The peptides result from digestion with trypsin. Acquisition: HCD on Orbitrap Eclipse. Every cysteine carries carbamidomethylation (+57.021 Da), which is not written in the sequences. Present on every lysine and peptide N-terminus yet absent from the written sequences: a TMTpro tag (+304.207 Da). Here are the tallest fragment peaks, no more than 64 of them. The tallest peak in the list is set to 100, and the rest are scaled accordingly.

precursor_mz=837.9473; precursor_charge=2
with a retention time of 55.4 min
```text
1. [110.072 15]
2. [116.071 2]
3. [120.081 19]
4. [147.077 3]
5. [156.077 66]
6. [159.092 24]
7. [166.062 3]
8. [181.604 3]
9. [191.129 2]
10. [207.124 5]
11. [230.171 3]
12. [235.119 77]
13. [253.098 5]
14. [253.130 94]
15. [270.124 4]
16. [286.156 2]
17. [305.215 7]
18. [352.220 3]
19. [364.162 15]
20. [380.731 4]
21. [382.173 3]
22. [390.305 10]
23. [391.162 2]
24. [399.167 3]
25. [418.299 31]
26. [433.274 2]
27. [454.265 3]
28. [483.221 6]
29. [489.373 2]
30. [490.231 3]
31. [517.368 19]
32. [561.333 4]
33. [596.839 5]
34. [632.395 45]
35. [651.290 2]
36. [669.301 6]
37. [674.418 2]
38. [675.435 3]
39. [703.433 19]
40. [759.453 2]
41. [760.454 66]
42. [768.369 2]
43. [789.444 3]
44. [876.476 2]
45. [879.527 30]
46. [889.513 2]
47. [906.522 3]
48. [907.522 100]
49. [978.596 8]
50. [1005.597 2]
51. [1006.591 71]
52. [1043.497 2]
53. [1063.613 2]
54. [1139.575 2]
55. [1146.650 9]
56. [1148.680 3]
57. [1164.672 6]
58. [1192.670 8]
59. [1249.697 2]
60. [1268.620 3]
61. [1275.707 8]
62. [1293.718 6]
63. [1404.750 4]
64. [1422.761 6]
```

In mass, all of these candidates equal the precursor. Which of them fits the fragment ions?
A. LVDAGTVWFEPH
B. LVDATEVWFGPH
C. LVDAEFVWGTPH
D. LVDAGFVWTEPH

LVDAGFVWTEPH (D).

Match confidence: confident, 99%
Fragment assignments: 110.072 = immonium H, 120.081 = immonium F, 156.077 = y1, 159.092 = immonium W, 235.119 = y2-H2O, 253.130 = y2, 286.156 = int VW, 305.215 = cleaved tag, 364.162 = y3-H2O, 382.173 = y3, 390.305 = a1, 391.162 = int DAGF, 418.299 = b1, 483.221 = y4, 489.373 = a2, 517.368 = b2, 632.395 = b3, 651.290 = y5-H2O, 669.301 = y5, 675.435 = a4, 703.433 = b4, 760.454 = b5, 768.369 = y6, 879.527 = a6, 889.513 = b6-H2O, 907.522 = b6, 978.596 = a7, 1006.591 = b7, 1043.497 = y9, 1164.672 = a8, 1192.670 = b8, 1275.707 = b9-H2O, 1293.718 = b9, 1404.750 = b10-H2O, 1422.761 = b10